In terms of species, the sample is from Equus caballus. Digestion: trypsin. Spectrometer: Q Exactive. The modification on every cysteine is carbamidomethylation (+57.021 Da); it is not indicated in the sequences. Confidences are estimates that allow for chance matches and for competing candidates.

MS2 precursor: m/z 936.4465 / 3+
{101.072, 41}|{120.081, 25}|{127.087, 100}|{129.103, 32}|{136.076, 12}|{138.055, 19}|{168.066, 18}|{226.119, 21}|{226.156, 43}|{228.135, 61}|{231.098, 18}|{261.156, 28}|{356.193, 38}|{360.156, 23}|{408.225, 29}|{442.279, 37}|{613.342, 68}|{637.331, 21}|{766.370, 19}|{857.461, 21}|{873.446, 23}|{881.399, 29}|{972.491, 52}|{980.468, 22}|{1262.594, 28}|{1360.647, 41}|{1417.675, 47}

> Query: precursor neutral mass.
M = (m/z − 1.00728) × 3 = 2806.318 Da.

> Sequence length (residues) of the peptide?
Residues: 25.

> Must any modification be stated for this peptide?
No.

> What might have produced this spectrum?
SRVVGNPFDSQTEQGPQVDETQFNK [0.99]

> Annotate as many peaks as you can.
261.156  y2
408.225  y3
637.331  y5
766.370  y6
881.399  y7
980.468  y8
1262.594  y11
1360.647  y24^2+
442.279  b4
613.342  b6
857.461  b8
972.491  b9
1417.675  b13
129.103  y1-H2O
226.119  int PQ
228.135  int QV
231.098  int TE
360.156  int PFD
101.072  Q immonium
120.081  F immonium

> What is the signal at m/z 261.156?
Ion y2 is the peak at m/z 261.156: the last 2 residues (NK), charge 1+.

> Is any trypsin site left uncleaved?
Yes, 1: after R2.

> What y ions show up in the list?
y2, y3, y5, y6, y7, y8, y11 and y24.